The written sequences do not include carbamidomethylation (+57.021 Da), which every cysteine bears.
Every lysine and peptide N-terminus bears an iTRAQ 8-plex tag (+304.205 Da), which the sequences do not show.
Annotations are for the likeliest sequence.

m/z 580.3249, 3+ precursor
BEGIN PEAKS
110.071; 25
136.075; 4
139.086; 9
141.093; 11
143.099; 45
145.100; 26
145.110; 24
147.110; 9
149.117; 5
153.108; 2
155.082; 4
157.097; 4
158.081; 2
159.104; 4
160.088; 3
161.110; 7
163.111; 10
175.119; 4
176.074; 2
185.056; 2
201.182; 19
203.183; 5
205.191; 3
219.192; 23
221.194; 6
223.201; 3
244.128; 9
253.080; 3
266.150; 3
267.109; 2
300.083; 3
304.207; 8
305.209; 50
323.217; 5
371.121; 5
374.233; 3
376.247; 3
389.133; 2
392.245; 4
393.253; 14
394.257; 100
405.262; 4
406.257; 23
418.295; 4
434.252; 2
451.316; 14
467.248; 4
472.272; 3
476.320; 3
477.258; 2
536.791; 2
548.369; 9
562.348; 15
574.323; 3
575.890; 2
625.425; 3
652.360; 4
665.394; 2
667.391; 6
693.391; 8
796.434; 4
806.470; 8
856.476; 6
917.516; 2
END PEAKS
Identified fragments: y1+ +K at 451.316; y3+ +SE at 667.391; y4+ +E at 796.434; y5++ +H at 467.248; b1+ +S at 392.245; b3+ +IG at 562.348; b4+ +M at 693.391; b5+ +L at 806.470; b6++ +H at 472.272; b7++ +E at 536.791; a4+ at 665.394; prec-H2O+++ at 574.323; imm. H at 110.071; intact tag at 305.209
Best candidate: SIGMLHESEK
Match confidence: 99%
Mods: only the fixed ones | Precursor error: -0.9 ppm | Share of listed intensity explained: 24% | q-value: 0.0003 | Protein: Putative synaptosomal-associated protein 29 (C7M84_017096, A0A3R7LWE7) | Taxon: Penaeus vannamei | Order not fixed by the main ion series: I2-G3, S8-E9

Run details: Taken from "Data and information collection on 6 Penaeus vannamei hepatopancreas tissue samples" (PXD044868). Sample species: Penaeus vannamei. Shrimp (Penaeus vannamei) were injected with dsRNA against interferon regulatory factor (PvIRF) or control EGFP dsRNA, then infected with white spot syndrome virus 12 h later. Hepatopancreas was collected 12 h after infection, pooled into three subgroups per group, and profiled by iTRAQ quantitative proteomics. Recorded for this sample: material: hepatopancreas; treatment: white spot syndrome virus infection; time: 12 h post infection. Cleavage enzyme: trypsin. Note that the instrument was Q Exactive HF.